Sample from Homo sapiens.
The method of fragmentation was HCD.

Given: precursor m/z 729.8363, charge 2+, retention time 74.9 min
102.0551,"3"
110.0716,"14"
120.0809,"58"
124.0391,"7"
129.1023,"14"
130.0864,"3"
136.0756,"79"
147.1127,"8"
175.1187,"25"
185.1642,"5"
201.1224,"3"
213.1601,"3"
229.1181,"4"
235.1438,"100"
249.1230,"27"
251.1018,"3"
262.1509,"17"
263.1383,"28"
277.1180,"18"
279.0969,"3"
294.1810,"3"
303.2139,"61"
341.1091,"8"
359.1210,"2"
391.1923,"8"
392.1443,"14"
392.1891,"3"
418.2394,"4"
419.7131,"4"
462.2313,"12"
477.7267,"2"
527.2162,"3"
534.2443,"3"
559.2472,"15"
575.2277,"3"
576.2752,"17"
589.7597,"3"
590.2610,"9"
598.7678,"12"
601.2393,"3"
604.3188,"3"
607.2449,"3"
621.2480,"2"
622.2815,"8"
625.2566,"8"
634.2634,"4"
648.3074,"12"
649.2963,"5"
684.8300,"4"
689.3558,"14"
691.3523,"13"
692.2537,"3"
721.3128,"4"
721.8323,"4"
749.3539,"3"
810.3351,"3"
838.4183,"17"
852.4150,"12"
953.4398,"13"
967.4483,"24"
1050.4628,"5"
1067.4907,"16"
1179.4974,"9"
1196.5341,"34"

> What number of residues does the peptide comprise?
The peptide is 11 residues long.

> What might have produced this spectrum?
YVENDFSWDKR (almost certain, 99%)

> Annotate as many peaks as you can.
y1 at 175.1187; y2 at 303.2139; y3 at 418.2394; y4 at 604.3188; y5 at 691.3523; y6 at 838.4183; y6^2 at 419.7131; y7 at 953.4398; y8 at 1067.4907; y8^2 at 534.2443; y9 at 1196.5341; y9^2 at 598.7678; y10^2 at 648.3074; b2 at 263.1383; b5 at 621.2480; y8-17 at 1050.4628; y9-17 at 1179.4974; y9-18^2 at 589.7597; y9-17^2 at 590.2610; b10-17^2 at 634.2634; a2 at 235.1438; parent-17^2 at 721.3128; internal-VE-28 at 201.1224; internal-VE at 229.1181; internal-END-18 at 341.1091; internal-END at 359.1210; E immonium at 102.0551; F immonium at 120.0809; Y immonium at 136.0756

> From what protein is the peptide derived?
Integrin alpha-IIb (ITGA2B, P08514), residues 186 to 196.

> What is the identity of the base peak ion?
m/z 235.1438 is due to a2, that is, the first 2 residues (YV), charge 1+, minus CO.